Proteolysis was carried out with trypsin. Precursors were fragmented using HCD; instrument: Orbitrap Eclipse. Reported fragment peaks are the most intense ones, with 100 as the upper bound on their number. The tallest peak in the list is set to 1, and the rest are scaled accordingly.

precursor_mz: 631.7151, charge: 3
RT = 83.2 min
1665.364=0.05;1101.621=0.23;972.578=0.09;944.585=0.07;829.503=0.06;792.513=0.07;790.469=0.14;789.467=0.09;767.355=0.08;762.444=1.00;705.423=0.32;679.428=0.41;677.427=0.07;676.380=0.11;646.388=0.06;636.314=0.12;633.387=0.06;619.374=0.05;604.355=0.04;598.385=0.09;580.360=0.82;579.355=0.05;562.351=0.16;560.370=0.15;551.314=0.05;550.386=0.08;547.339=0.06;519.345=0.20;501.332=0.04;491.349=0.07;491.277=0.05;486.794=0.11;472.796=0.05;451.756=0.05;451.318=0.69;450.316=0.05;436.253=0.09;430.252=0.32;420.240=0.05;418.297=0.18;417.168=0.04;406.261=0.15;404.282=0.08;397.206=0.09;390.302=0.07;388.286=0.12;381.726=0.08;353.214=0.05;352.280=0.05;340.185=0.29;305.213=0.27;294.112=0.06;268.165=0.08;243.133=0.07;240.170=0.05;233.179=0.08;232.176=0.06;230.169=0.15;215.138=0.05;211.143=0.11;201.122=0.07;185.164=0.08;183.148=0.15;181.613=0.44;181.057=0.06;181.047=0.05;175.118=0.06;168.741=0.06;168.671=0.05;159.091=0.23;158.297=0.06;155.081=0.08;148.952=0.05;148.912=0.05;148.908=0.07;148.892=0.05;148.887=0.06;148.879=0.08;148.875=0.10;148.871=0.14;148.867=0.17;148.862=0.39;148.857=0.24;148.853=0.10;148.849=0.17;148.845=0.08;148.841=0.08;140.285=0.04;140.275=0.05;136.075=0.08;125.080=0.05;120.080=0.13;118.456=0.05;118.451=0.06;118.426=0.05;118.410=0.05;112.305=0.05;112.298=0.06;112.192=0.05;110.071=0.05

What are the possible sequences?
(+304.21)-TIWGPLELVEK(+304.21), very strong

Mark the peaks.
imm(W)	159.091
GPL internal	268.165
intact tag	305.213
PLE internal	340.185
GPLE internal	397.206
b1	406.261
y1	451.318
a2	491.349
b2-H2O	501.332
b2	519.345
y2-H2O	562.351
y2	580.360
a3	677.427
y3	679.428
b3	705.423
b4	762.444
y4	792.513
a6	944.585
b6	972.578
b7	1101.621